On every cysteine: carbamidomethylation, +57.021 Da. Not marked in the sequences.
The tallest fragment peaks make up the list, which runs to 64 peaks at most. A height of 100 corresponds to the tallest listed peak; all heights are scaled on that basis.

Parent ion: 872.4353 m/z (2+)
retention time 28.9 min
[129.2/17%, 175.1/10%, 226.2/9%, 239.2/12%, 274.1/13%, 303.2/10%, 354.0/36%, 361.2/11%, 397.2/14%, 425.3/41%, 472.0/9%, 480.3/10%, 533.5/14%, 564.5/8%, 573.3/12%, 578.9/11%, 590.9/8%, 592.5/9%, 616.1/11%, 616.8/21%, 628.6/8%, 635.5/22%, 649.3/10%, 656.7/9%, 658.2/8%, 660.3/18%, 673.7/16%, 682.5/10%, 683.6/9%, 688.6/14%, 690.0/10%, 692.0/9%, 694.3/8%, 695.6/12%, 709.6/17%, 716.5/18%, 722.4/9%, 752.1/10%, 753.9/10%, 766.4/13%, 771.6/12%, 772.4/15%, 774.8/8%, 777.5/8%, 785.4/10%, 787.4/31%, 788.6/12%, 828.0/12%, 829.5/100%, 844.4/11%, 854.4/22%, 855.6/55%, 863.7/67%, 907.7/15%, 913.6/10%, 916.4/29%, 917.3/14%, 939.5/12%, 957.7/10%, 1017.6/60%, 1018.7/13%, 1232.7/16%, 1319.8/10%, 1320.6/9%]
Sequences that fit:
* (pyro)-QQNASSKTEANQLSVR: 0.99
Calculated monoisotopic mass: 1742.8547 Da
Precursor error: +0.7 ppm
Matched intensity: 41%
Backbone bonds with an ion: 11 of 15
Order not shown by the fragments: Q1-N3, N11-L13
Identified fragments: y1+ = 175.1 | y2+ = 274.1 | y3+ = 361.2 | y6+ = 716.5 | y7+ = 787.4 | y8+ = 916.4 | y9+ = 1017.6 | y10++ = 573.3 | y11+ = 1232.7 | y12+ = 1319.8 | y12++ = 660.3 | b3+ = 354.0 | b4+ = 425.3 | b9-H2O+ = 939.5 | a4+ = 397.2 | parent-H2O++ = 863.7 | y7+ M+1 = 788.6 | y8+ M+1 = 917.3 | y9+ M+1 = 1018.7 | y12+ M+1 = 1320.6

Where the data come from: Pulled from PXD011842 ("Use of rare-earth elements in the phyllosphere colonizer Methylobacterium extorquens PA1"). The material is from Methylorubrum extorquens PA1. Sample details: strain: PA1; material: bacterial cells. Proteins were proteolysed with trypsin. Measured on Orbitrap Fusion (HCD). Expect fragment mass errors of up to 0.5 m/z.